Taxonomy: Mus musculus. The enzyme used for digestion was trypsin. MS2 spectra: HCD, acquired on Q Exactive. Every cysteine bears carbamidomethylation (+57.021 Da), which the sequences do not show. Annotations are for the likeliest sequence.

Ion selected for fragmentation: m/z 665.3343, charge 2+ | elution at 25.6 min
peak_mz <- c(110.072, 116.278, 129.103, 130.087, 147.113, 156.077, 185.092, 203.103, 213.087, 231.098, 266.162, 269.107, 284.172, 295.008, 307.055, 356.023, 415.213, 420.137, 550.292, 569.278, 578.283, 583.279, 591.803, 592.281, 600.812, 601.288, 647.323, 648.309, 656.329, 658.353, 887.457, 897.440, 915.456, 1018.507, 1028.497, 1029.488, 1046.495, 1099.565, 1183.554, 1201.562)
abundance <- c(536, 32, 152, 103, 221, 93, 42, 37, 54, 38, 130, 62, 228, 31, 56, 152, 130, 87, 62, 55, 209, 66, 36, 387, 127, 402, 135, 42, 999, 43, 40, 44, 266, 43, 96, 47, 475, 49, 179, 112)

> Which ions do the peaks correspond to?
147.113 y1, 284.172 y2, 415.213 y3, 1099.565 y9, 550.292 y9^2+, 600.812 y10^2+, 231.098 b2, 658.353 b6, 915.456 b8, 1046.495 b9, 1183.554 b10, 592.281 b10^2+, 129.103 y1-H2O, 130.087 y1-NH3, 266.162 y2-H2O, 591.803 y10-H2O^2+, 213.087 b2-H2O, 897.440 b8-H2O, 583.279 b10-H2O^2+, 203.103 a2, 887.457 a8, 1018.507 a9, 656.329 parent-H2O^2+, 269.107 internal-MH, 110.072 imm. H

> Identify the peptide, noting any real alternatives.
ETASLRQEMHK
ID confidence: 98%

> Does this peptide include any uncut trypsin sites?
1 (after R6).

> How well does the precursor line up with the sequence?
With a calculated m/z of 665.3326, the error comes to +2.5 ppm.

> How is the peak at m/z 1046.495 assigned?
The peak at m/z 1046.495 belongs to b9, i.e. the first 9 residues (ETASLRQEM), charge 1+.

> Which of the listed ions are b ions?
b2, b6, b8, b9 and b10.